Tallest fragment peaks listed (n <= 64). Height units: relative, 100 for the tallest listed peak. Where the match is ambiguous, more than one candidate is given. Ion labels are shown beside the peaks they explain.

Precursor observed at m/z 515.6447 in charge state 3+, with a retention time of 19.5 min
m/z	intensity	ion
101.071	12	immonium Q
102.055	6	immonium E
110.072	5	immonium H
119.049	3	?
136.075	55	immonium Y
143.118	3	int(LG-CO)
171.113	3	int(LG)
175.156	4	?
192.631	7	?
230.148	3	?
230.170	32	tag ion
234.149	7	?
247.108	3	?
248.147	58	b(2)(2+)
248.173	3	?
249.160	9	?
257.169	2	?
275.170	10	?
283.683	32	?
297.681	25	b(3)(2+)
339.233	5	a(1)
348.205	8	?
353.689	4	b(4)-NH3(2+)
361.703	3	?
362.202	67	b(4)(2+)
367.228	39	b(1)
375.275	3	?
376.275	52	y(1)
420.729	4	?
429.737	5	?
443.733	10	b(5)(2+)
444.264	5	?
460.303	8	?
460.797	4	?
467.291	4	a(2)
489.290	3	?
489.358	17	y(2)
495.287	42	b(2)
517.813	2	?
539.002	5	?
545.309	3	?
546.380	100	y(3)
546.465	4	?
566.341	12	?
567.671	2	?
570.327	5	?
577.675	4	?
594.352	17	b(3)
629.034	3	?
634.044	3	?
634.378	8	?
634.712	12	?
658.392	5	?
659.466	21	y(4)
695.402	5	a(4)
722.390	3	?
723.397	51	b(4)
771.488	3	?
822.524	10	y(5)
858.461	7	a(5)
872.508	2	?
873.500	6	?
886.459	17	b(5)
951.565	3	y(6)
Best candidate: (+229.16)-HQVEYLGLK(+229.16) (99%)
Formula: C66[13C]8H119N15[15N]2O18 | Theoretical neutral mass: 1543.9128 Da | Cleavages seen: 8 of 8

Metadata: The analysed material came from Gallus gallus. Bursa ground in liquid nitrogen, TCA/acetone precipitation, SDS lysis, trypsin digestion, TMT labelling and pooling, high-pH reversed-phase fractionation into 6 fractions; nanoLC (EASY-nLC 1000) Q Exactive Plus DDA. Conditions of this sample: strain: specific-pathogen-free chicken; material: bursa of Fabricius; fraction: 5. Proteolysis was carried out with trypsin. Note that the data were acquired on Q Exactive Plus with HCD fragmentation.